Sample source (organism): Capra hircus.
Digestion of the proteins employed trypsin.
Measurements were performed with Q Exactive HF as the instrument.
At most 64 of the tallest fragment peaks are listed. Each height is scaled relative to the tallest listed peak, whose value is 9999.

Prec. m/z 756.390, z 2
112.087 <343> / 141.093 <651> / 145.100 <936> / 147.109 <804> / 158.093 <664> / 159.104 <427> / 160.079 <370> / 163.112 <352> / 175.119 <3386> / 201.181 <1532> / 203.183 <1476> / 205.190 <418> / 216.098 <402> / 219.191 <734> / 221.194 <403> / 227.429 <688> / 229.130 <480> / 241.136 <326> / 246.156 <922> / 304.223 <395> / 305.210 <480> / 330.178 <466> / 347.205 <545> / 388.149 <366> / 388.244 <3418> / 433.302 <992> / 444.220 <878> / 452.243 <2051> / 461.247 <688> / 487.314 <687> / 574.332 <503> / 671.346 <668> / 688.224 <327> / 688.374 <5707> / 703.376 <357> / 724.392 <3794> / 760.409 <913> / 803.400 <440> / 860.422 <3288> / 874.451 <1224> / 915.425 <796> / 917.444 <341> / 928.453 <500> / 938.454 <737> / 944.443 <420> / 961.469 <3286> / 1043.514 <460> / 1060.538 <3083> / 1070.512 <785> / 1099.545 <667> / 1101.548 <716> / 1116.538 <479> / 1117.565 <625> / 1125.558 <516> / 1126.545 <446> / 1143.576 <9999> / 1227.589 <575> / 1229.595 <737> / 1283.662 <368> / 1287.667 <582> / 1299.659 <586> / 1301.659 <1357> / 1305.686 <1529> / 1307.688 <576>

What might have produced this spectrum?
(itraq8)-M(ox)VTGDNINTAR (prob. 0.99)

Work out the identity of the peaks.
112.09 -> imm. R-NH3 | 158.09 -> y(1)-NH3+ | 175.12 -> y(1)+ | 229.13 -> y(2)-NH3+ | 246.16 -> y(2)+ | 330.18 -> y(3)-NH3+ | 347.21 -> y(3)+ | 388.15 -> internal TGDN | 444.22 -> y(4)-NH3+ | 452.24 -> b(1)+ | 461.25 -> y(4)+ | 574.33 -> y(5)+ | 671.35 -> y(6)-NH3+ | 688.37 -> y(6)+ | 724.39 -> precursor-CH4SO++ | 760.41 -> b(5)-CH4SO+ | 803.40 -> y(7)+ | 860.42 -> y(8)+ | 874.45 -> b(6)-CH4SO+ | 938.45 -> b(6)+ | 944.44 -> y(9)-NH3+ | 961.47 -> y(9)+ | 1043.51 -> y(10)-NH3+ | 1060.54 -> y(10)+

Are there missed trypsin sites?
None were missed.

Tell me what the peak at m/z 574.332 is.
At m/z 574.332: y(5)+, corresponding to the last 5 residues (INTAR), charge 1+.

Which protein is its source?
Calcium-transporting ATPase (ATP2B2, A0A452F0U4), residues 698 to 708; the same sequence is also encoded elsewhere (other genes: 23).

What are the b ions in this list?
b1 and b6.